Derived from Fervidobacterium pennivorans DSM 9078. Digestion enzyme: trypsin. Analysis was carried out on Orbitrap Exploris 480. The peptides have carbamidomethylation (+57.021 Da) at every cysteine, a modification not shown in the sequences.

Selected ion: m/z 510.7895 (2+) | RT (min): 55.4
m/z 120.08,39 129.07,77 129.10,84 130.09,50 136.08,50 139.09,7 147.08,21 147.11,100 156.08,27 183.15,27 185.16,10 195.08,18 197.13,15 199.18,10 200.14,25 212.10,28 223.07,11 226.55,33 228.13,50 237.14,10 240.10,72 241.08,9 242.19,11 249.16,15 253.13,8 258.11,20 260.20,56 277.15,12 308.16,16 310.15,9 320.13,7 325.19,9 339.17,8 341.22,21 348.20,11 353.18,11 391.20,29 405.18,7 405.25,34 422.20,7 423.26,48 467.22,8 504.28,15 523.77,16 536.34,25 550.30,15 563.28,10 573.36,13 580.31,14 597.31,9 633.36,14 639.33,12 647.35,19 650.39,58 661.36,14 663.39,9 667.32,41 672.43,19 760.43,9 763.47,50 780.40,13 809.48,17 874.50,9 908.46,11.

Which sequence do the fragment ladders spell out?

Precursor record: m/z 510.7895 | charge 2+ | neutral mass 1019.564 Da.

y-ion series, C-terminus onward, starting at 19.018 (water plus a proton):
y1 147.11: +128.09 = K
y2 260.20: +113.09 = L/I
y3 423.26: +163.06 = Y
y4 536.34: +113.08 = L/I
y5 650.39: +114.05 = N
y6 763.47: +113.08 = L/I
Remainder from the last y ion to MH+: 257.10 = maybe A + W, or C(+57.02) + P, or E + Q; order not shown

That gives <gap 257.10>LNLYLK; these steps do not settle the rest. I and L are not distinguished.

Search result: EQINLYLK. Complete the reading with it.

257.10 = EQ (calculated 257.101)
Its calculated mass is 1019.565 Da, and the precursor gives 1019.564.

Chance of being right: 99%
Fragment ions: y1-H2O (129.10), y1-NH3 (130.09), imm Y (136.08), y1 (147.11), b2-H2O (240.10), b2-NH3 (241.08), y2-H2O (242.19), b2 (258.11), y2 (260.20), internal-INL (341.22), b3-H2O (353.18), internal-NLY (391.20), y3-H2O (405.25), y3 (423.26), internal-INLY (504.28), y4 (536.34), b5-H2O (580.31), y5-NH3 (633.36), y5 (650.39), y6 (763.47), y7-NH3 (874.50)